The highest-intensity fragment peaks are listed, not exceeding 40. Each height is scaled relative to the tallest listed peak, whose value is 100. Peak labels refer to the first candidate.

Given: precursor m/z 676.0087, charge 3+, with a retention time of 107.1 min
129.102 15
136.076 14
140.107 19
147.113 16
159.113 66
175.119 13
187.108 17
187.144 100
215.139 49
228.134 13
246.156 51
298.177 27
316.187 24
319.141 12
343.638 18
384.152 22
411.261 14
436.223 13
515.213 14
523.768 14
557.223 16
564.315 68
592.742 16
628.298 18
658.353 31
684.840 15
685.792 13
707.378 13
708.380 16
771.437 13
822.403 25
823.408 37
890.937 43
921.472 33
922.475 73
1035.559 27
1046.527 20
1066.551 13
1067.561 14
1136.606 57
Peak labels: 175.119 -> y(1) +R | 246.156 -> y(2) +A | 658.353 -> y(6) | 771.437 -> y(7) +L | 343.638 -> b(5) 2+ | 515.213 -> b(9) 2+ | 628.298 -> b(11) 2+ +LL | 684.840 -> b(12) 2+ +L | 890.937 -> b(16) 2+
Possible sequences:
- C[+39.9949]RRDDGTGQLLLPLSDAR - 0.35
- none of these - 0.65
Precursor neutral mass: 2025.004 Da

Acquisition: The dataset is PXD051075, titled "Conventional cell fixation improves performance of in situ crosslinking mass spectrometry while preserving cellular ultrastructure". Species in the dataset: Escherichia coli and Homo sapiens. Sample conditions: strain: A549; material: cells; treatment: no fixation; dose: 1 mM labeling reagent; time: 30 min labeling; medium: Ham's F-12K with 10% FBS. The digesting enzyme was trypsin. Instrument: Orbitrap Eclipse, HCD.